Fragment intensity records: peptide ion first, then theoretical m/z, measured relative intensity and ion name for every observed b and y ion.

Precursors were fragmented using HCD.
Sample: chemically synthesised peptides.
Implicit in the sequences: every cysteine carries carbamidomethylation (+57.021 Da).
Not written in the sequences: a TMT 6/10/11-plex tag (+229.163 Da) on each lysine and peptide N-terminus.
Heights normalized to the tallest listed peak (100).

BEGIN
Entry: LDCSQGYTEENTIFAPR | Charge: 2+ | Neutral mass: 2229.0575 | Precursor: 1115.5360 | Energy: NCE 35
* 175.119,20% [y1]
* 272.172,24% [y2]
* 343.209,20% [y3]
* 343.254,100% [b1]
* 458.281,90% [b2]
* 490.277,22% [y4]
* 603.361,10% [y5]
* 618.312,17% [b3]
* 704.409,7% [y6]
* 705.344,20% [b4]
* 818.452,32% [y7]
* 833.402,32% [b5]
* 890.424,29% [b6]
* 947.495,37% [y8]
* 1053.487,39% [b7]
* 1076.537,7% [y9]
* 1154.535,22% [b8]
* 1177.585,15% [y10]
* 1340.648,12% [y11]
* 1397.670,44% [y12]
* 1412.620,17% [b10]
* 1525.728,10% [y13]
* 1526.663,12% [b11]
* 1612.760,15% [y14]
* 1772.791,37% [y15]
* 1887.863,22% [b14]
END

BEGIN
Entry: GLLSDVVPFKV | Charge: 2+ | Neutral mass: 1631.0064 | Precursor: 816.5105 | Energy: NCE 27
* 287.192,6% [b1]
* 400.276,17% [b2]
* 475.344,10% [y2]
* 513.360,25% [b3]
* 600.392,15% [b4]
* 715.419,48% [b5]
* 719.465,100% [y4]
* 757.971,69% [b10 2+]
* 814.487,25% [b6]
* 818.534,23% [y5]
* 913.556,78% [b7]
* 917.602,31% [y6]
* 1032.629,13% [y7]
* 1119.661,16% [y8]
* 1157.677,12% [b9]
* 1232.745,14% [y9]
* 1345.829,7% [y10]
END

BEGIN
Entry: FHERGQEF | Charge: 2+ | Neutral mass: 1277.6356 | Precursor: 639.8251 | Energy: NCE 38
* 166.086,28% [y1]
* 295.129,11% [y2]
* 377.239,97% [b1]
* 400.224,72% [b4 2+]
* 428.735,94% [b5 2+]
* 492.764,47% [b6 2+]
* 514.298,72% [b2]
* 557.286,100% [b7 2+]
* 636.310,74% [y5]
* 643.340,74% [b3]
* 765.353,24% [y6]
* 856.463,13% [b5]
* 902.411,98% [y7]
END

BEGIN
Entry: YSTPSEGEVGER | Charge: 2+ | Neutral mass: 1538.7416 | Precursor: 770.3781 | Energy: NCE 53
* 175.119,100% [y1]
* 304.162,6% [y2]
* 361.183,12% [y3]
* 388.183,5% [y7 2+]
* 393.234,67% [b1]
* 460.251,24% [y4]
* 480.266,50% [b2]
* 581.313,37% [b3]
* 646.315,12% [y6]
* 765.398,5% [b5]
* 775.358,2% [y7]
* 862.390,2% [y8]
* 894.441,4% [b6]
* 951.462,3% [b7]
* 959.443,4% [y9]
END

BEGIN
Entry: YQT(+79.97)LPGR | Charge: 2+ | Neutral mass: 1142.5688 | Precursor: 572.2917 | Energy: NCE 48
* 175.119,100% [y1]
* 232.140,10% [y2]
* 329.193,77% [y3]
* 393.234,80% [b1]
* 442.277,27% [y4]
* 521.292,53% [b2]
END

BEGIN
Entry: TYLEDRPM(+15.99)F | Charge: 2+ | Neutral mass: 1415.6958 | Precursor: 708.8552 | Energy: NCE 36
* 166.086,5% [y1]
* 313.122,8% [y2]
* 331.218,40% [b1]
* 410.174,19% [y3]
* 494.281,52% [b2]
* 504.272,70% [b6 2+]
* 552.798,6% [b7 2+]
* 566.276,17% [y4]
* 607.365,61% [b3]
* 626.316,8% [b8 2+]
* 681.302,10% [y5]
* 736.408,66% [b4]
* 810.345,4% [y6]
* 851.435,100% [b5]
* 923.429,5% [y7]
* 1007.536,5% [b6]
* 1086.492,5% [y8]
END

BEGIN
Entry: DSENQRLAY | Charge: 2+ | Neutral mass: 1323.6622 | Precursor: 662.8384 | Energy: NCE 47
* 182.081,29% [y1]
* 253.118,12% [y2]
* 345.197,67% [b1]
* 432.229,60% [b2]
* 480.241,14% [b6 2+]
* 522.303,8% [y4]
* 561.272,100% [b3]
* 650.362,6% [y5]
* 675.315,72% [b4]
* 764.405,13% [y6]
* 803.373,35% [b5]
* 980.480,28% [y8]
END

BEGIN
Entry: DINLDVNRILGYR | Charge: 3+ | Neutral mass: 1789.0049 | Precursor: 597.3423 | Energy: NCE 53
* 175.119,58% [y1]
* 338.182,6% [y2]
* 345.197,100% [b1]
* 389.240,2% [y6 2+]
* 395.204,19% [y3]
* 446.262,1% [y7 2+]
* 458.281,39% [b2]
* 495.796,7% [y8 2+]
* 508.288,21% [y4]
* 553.309,2% [y9 2+]
* 572.324,58% [b3]
* 585.327,3% [b8 2+]
* 621.372,13% [y5]
* 685.408,6% [b4]
* 800.435,26% [b5]
* 899.504,2% [b6]
* 1013.547,1% [b7]
END

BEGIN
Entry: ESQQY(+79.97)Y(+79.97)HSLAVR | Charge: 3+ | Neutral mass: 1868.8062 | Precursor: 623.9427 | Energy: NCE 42
* 175.119,100% [y1]
* 274.187,16% [y2]
* 341.703,14% [y6 2+]
* 345.224,24% [y3]
* 359.213,31% [b1]
* 446.245,27% [b2]
* 458.309,29% [y4]
* 545.341,80% [y5]
* 574.303,48% [b3]
* 682.399,38% [y6]
* 702.362,47% [b4]
* 706.760,6% [b8 2+]
* 925.429,9% [y7]
* 945.392,21% [b5]
* 1168.459,3% [y8]
* 1188.421,4% [b6]
END

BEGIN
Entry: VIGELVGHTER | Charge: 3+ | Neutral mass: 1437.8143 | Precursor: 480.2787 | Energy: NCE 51
* 175.119,49% [y1]
* 271.638,4% [y4 2+]
* 300.148,3% [y5 2+]
* 304.162,9% [y2]
* 329.239,100% [b1]
* 405.209,22% [y3]
* 442.323,41% [b2]
* 499.344,72% [b3]
* 542.268,5% [y4]
* 599.290,18% [y5]
* 628.387,57% [b4]
* 698.358,5% [y6]
* 741.471,4% [b5]
END

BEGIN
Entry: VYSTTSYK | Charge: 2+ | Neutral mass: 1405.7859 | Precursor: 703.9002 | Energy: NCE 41
* 329.239,100% [b1]
* 376.276,79% [y1]
* 492.302,53% [b2]
* 539.339,38% [y2]
* 579.334,42% [b3]
* 626.371,44% [y3]
* 680.382,31% [b4]
* 727.419,32% [y4]
* 781.429,27% [b5]
* 828.466,20% [y5]
* 868.461,18% [b6]
* 915.498,36% [y6]
* 1078.562,63% [y7]
END

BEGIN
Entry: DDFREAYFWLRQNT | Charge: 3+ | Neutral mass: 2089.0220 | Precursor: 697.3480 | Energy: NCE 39
* 120.066,3% [y1]
* 234.108,2% [y2]
* 345.197,21% [b1]
* 362.167,1% [y3]
* 382.200,13% [b4 2+]
* 446.722,6% [b5 2+]
* 460.224,100% [b2]
* 482.240,6% [b6 2+]
* 518.268,5% [y4]
* 563.772,15% [b7 2+]
* 607.292,11% [b3]
* 631.352,9% [y5]
* 637.306,25% [b8 2+]
* 664.325,10% [y10 2+]
* 730.346,14% [b9 2+]
* 742.376,3% [y11 2+]
* 786.888,7% [b10 2+]
* 815.910,24% [y12 2+]
* 817.432,13% [y6]
* 864.938,2% [b11 2+]
* 873.423,3% [y13 2+]
* 964.500,10% [y7]
* 1126.537,2% [b7]
* 1127.563,6% [y8]
* 1198.600,3% [y9]
* 1273.605,2% [b8]
* 1327.643,4% [y10]
END

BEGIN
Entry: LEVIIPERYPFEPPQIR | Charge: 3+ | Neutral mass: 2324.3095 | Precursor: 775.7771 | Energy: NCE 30
* 175.119,25% [y1]
* 343.254,17% [b1]
* 472.297,25% [b2]
* 571.365,25% [b3]
* 590.369,33% [b8 2+]
* 610.367,100% [y5]
* 651.851,25% [y10 2+]
* 671.900,8% [b9 2+]
* 684.449,42% [b4]
* 764.899,8% [y12 2+]
* 797.533,50% [b5]
* 858.482,100% [b12 2+]
* 877.983,8% [y14 2+]
* 927.517,25% [y15 2+]
* 983.531,42% [y8]
* 992.039,25% [y16 2+]
* 1019.564,17% [b15 2+]
* 1076.106,17% [b16 2+]
* 1146.594,17% [y9]
END